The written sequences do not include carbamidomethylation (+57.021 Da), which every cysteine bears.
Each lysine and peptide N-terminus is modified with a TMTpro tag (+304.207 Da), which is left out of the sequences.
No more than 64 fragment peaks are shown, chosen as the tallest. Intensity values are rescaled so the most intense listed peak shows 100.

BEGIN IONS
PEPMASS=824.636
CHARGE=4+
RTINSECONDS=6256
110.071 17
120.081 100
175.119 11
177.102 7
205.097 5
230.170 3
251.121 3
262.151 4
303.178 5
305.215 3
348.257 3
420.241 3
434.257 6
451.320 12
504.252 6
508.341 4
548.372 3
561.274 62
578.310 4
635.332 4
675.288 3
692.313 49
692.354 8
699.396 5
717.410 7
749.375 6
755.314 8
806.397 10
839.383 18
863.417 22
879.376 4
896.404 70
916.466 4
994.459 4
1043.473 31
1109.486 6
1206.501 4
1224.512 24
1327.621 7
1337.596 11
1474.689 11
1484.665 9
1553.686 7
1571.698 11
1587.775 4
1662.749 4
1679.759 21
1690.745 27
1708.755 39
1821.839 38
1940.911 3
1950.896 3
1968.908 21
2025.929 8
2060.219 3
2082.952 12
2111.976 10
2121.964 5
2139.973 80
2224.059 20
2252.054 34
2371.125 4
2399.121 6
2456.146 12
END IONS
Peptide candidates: {"EGSGGGGGMDDIFSHIFGGGLFGFMGNQSR": 0.99}
Bonds covered: 27 of 29
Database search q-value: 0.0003
Source protein: DnaJ homolog subfamily A member 2 (Dnaja2, O35824)
Location: 76-105
Taxon: Rattus norvegicus
Stretches of unproven order: G2-S3, N27-Q28
Fragment ions: 175.12 [y1 +R], 262.15 [y2 +S], 504.25 [y4 +NQ], 561.27 [y5 +G], 692.31 [y6 +M], 839.38 [y7 +F], 896.40 [y8 +G], 1043.47 [y9 +F], 1327.62 [y13], 1474.69 [y14 +F], 1587.78 [y15 +I], 434.26 [b1 +E], 578.31 [b3 +GS], 635.33 [b4 +G], 692.35 [b5 +G], 749.38 [b6 +G], 806.40 [b7 +G], 863.42 [b8 +G], 994.46 [b9 +M], 1109.49 [b10 +D], 1224.51 [b11 +D], 1337.60 [b12 +I], 1484.67 [b13 +F], 1571.70 [b14 +S], 1708.76 [b15 +H], 1821.84 [b16 +I], 1968.91 [b17 +F], 2025.93 [b18 +G], 2082.95 [b19 +G], 2139.97 [b20 +G], 675.29 [y6-NH3], 879.38 [y8-NH3], 1940.91 [y18-H2O], 1206.50 [b11-H2O], 1553.69 [b14-H2O], 1690.75 [b15-H2O], 1950.90 [b17-H2O], 2121.96 [b20-H2O], 2111.98 [a20], 177.10 [internal-FG-CO], 205.10 [internal-FG], 110.07 [H immonium], 120.08 [F immonium], 305.22 [tag ion]

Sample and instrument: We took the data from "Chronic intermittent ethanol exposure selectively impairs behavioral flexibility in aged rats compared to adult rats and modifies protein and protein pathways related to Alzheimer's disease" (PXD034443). The sample was sourced from Rattus norvegicus. Experimental condition: material: hippocampus; time: young adult (8 weeks old at start); tmt mix: ethanol gavage and water gavage rats; fraction: 18. The digest was prepared with trypsin. Acquisition instrument: Q Exactive HF.